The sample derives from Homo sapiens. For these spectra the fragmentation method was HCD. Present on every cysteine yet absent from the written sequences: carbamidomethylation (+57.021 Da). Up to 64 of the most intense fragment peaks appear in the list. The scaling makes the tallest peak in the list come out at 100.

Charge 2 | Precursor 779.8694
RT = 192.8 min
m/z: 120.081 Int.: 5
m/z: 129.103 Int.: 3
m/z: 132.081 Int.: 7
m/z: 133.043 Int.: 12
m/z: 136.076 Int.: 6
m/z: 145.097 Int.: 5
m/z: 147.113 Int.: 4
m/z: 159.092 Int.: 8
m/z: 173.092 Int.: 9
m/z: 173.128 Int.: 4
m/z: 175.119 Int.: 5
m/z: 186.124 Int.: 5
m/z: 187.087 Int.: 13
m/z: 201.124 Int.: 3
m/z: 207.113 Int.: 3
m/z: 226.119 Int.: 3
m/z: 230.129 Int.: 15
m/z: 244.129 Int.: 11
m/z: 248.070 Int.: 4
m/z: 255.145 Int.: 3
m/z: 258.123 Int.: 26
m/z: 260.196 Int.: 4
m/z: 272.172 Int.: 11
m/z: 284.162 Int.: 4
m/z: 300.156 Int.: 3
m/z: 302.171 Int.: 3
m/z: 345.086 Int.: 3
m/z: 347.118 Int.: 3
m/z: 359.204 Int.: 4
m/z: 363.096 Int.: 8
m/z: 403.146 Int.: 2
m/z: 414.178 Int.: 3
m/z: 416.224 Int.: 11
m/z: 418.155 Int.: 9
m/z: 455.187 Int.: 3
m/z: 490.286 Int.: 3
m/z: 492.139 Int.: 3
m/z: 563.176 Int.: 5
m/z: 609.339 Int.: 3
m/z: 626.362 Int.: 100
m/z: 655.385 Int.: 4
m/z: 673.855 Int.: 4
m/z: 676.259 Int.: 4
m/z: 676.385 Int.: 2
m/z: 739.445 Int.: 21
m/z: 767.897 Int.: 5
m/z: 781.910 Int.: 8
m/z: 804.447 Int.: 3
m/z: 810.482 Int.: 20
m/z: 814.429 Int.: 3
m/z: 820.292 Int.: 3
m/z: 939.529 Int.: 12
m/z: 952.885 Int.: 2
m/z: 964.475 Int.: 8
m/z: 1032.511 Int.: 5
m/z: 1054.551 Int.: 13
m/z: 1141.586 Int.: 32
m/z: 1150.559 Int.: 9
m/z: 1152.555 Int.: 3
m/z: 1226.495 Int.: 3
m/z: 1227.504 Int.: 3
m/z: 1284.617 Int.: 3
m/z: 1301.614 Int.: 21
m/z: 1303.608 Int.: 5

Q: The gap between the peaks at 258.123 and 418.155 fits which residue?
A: Observed 160.032, residue mass 160.031, matched to cysteine (C) with carbamidomethylation.

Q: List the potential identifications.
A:
1. AWCSDEALPLGSPR (prob. 99%)

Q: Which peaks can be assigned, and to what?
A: 133.043 imm. C(cam) | 159.092 imm. W | 175.119 y1 | 230.129 a2 | 248.070 int. CS | 255.145 y2-NH3 | 258.123 b2 | 272.172 y2 | 345.086 int. CSD-H2O | 347.118 int. WC | 359.204 y3 | 363.096 int. CSD | 403.146 int. SDEA | 416.224 y4 | 418.155 b3 | 492.139 int. CSDE | 609.339 y6-NH3 | 626.362 y6 | 739.445 y7 | 810.482 y8 | 820.292 b7 | 939.529 y9 | 1054.551 y10 | 1141.586 y11 | 1301.614 y12

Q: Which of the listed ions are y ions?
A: y1, y2, y3, y4, y6, y7, y8, y9, y10, y11 and y12.